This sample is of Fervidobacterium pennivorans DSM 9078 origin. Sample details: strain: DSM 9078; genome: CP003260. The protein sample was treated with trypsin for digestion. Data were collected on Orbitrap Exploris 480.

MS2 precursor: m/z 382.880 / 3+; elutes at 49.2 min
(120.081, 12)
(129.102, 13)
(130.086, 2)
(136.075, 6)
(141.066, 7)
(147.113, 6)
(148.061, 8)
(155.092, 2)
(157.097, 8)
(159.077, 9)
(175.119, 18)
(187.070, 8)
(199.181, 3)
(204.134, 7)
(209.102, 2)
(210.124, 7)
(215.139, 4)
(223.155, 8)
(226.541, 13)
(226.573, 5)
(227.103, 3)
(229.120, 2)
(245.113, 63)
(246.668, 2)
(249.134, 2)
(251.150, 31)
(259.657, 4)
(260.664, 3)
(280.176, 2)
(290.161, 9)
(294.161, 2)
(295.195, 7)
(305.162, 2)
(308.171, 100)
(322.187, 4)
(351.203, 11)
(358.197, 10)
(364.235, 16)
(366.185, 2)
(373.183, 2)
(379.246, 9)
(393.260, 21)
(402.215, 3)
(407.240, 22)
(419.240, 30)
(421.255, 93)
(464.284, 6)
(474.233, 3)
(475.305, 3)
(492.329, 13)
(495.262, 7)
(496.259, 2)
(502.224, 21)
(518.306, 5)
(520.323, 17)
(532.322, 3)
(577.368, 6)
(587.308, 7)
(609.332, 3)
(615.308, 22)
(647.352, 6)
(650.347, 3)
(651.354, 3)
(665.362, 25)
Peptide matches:
- SREELLPFR (99%)
Calculated monoisotopic mass: 1145.6193 Da
Intensity explained: 17%
Bonds covered: 6 of 8
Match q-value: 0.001
From protein: Oligopeptide/dipeptide ABC transporter, ATP-binding protein (Ferpe_1836, H9UEE4)
Protein positions: 87-95
Neutral mass: 1145.618 Da
Residues the ladder does not order: S1-E3
Labelled peaks:
120.081: F immonium
175.119: y1
210.124: y3^2
305.162: y2-NH3
322.187: y2
373.183: b3
402.215: y3-NH3
419.240: y3
474.233: a4
502.224: b4
532.322: y4
615.308: b5